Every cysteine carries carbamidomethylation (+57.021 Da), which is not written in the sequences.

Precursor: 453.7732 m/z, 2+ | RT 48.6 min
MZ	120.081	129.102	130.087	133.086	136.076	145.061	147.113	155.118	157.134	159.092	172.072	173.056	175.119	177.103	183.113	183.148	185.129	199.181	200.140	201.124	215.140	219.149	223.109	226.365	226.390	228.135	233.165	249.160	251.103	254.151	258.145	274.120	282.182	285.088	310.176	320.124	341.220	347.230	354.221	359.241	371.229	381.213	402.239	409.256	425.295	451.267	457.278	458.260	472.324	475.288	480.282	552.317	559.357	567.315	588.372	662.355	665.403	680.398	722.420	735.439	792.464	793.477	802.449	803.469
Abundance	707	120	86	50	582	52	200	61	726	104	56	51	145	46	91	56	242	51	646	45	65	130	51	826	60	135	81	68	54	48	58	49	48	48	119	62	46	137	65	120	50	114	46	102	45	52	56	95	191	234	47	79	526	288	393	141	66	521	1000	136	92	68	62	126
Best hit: ALYSLALR 99%
Molecular formula: C42H71N11O11; Explained intensity: 32%; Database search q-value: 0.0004; Source protein: Non-receptor tyrosine-protein kinase TNK1 (TNK1, Q13470); Protein positions: 351-358; Taxon: Homo sapiens; Neutral mass: 905.532 Da
Assigned peaks:
mz,ion
136.08,Y immonium
157.13,a_2
175.12,y_1
185.13,b_2
359.24,y_3
472.32,y_4
559.36,y_5
722.42,y_6

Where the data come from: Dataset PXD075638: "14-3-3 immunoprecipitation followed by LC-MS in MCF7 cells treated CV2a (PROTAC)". The material is from Homo sapiens. Sample conditions: strain: MCF7; material: cells; extract: pan-14-3-3 immunoprecipitation. enzyme=trypsin. For these measurements the instrument was Orbitrap Exploris 480 and fragmentation was done by HCD.